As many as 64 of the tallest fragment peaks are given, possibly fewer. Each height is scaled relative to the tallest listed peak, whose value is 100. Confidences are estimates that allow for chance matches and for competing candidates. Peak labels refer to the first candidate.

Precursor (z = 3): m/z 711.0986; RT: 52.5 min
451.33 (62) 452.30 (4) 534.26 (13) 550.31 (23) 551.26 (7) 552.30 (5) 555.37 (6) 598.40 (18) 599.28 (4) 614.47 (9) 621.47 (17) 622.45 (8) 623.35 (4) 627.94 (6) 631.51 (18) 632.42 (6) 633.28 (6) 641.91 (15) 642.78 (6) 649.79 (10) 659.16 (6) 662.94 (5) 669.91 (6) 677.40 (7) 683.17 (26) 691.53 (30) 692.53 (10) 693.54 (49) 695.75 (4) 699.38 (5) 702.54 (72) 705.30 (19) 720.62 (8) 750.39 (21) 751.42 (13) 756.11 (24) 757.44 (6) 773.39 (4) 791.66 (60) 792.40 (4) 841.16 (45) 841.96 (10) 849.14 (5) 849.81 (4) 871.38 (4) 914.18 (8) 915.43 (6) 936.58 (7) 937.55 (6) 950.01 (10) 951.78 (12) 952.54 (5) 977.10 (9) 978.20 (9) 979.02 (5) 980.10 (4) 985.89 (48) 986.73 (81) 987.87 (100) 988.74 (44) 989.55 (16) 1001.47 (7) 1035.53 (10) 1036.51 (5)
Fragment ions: 451.33 is y1; 452.30 is y1 M+1; 550.31 is y2; 551.26 is y2 M+1; 621.47 is y3; 622.45 is y3 M+1; 641.91 is b6++; 691.53 is b7++; 705.30 is prec-H2O+++; 750.39 is y4; 756.11 is b8++; 791.66 is b9++; 841.16 is b10++; 936.58 is y6
Best hit: [TMTpro]-SLK[TMTpro]EESVEAVK[TMTpro]
How sure: firm
Modifications: a TMTpro tag on the N-terminus, a TMTpro tag on K3 and a TMTpro tag on K11; Formula: C76[13C]21H166N16[15N]6O29; Calculated monoisotopic mass: 2130.2718 Da; Precursor mass error: +1.0 ppm; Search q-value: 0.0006; Protein's organism: Homo sapiens; Measured neutral mass: 2130.274 Da; Order not shown by the fragments: S1-E5

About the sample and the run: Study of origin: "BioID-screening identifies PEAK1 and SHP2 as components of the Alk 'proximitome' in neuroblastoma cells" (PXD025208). Sampled organism(s): Homo sapiens. The sample: strain: neuroblastoma cell line expressing inducible ALK-BirA*; material: cells; extract: streptavidin pull-down of biotinylated proteins. Protein cleavage by trypsin. The spectra come from Orbitrap Fusion Lumos, and fragmentation was by CID. The fragment scans are low resolution (about ±0.5 m/z).